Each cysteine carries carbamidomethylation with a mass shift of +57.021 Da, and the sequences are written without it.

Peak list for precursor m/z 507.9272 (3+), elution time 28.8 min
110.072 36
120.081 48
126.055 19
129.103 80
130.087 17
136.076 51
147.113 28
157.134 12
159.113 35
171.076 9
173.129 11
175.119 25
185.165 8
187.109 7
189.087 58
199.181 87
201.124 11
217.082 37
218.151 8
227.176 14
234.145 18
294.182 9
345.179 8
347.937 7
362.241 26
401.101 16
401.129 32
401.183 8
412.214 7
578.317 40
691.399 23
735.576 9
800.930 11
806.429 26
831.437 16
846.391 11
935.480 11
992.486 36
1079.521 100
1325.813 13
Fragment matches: y10 1079.52, a2 199.18, y1-H2O 129.10, int SE-CO 189.09, y5 578.32, int SE 217.08, y9 992.49, y1 147.11, y7 806.43, y3 362.24, y6 691.40, y2 234.15, y1-NH3 130.09, b2 227.18, y8 935.48, int LS 201.12, int LS-CO 173.13, int TDK 345.18
First choice: ILSESGEDLTDKSK
Probability correct: 99%
Formula: C63H108N16O27; Intensity explained: 61%; Source protein: acetate--CoA ligase (G4VI74); Species: Schistosoma mansoni; Measured neutral mass: 1520.760 Da; Order taken from the database: S3-E4, T10-D11

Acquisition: The material is from Schistosoma mansoni. Sample conditions: material: esophageal fragment; time: adult, 45 days after mouse infection. Digestion was done with trypsin.